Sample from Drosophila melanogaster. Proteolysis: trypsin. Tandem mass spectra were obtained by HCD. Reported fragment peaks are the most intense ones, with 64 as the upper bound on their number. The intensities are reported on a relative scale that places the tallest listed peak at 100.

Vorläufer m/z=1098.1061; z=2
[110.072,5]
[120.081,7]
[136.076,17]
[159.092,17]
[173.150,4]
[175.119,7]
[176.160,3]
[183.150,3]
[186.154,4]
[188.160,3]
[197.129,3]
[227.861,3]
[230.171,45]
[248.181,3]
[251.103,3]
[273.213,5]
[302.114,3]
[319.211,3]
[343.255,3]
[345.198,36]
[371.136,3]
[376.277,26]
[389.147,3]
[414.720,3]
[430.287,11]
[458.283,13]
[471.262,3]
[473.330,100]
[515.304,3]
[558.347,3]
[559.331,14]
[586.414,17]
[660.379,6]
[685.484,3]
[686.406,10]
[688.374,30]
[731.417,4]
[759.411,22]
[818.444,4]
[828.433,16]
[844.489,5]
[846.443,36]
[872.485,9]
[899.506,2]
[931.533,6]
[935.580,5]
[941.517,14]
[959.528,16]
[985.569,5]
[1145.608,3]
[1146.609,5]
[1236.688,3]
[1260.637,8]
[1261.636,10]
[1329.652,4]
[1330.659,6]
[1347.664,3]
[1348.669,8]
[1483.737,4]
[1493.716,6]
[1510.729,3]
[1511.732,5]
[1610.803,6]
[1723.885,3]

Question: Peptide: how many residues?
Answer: It contains 15 residues.

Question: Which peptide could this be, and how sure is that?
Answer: (+229.16)-DITEASIWDSYVLPK(+229.16)
Chance of being right: 99%
Next best: -

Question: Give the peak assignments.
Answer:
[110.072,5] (unassigned)
[120.081,7] (unassigned)
[136.076,17] (Imm-Y)
[159.092,17] (Imm-W)
[173.150,4] (unassigned)
[175.119,7] (unassigned)
[176.160,3] (unassigned)
[183.150,3] (unassigned)
[186.154,4] (unassigned)
[188.160,3] (unassigned)
[197.129,3] (unassigned)
[227.861,3] (unassigned)
[230.171,45] (intact tag)
[248.181,3] (unassigned)
[251.103,3] (internal SY)
[273.213,5] (unassigned)
[302.114,3] (internal WD)
[319.211,3] (unassigned)
[343.255,3] (unassigned)
[345.198,36] (b1)
[371.136,3] (internal WDS-H2O)
[376.277,26] (y1)
[389.147,3] (internal WDS)
[414.720,3] (unassigned)
[430.287,11] (a2)
[458.283,13] (b2)
[471.262,3] (unassigned)
[473.330,100] (y2)
[515.304,3] (unassigned)
[558.347,3] (unassigned)
[559.331,14] (b3)
[586.414,17] (y3)
[660.379,6] (a4)
[685.484,3] (y4)
[686.406,10] (unassigned)
[688.374,30] (b4)
[731.417,4] (a5)
[759.411,22] (b5)
[818.444,4] (a6)
[828.433,16] (b6-H2O)
[844.489,5] (unassigned)
[846.443,36] (b6)
[872.485,9] (unassigned)
[899.506,2] (unassigned)
[931.533,6] (a7)
[935.580,5] (y6)
[941.517,14] (b7-H2O)
[959.528,16] (b7)
[985.569,5] (unassigned)
[1145.608,3] (b8)
[1146.609,5] (unassigned)
[1236.688,3] (y8)
[1260.637,8] (b9)
[1261.636,10] (b9 13C)
[1329.652,4] (b10-H2O)
[1330.659,6] (b10-H2O 13C)
[1347.664,3] (b10)
[1348.669,8] (unassigned)
[1483.737,4] (unassigned)
[1493.716,6] (unassigned)
[1510.729,3] (b11)
[1511.732,5] (b11 13C)
[1610.803,6] (unassigned)
[1723.885,3] (unassigned)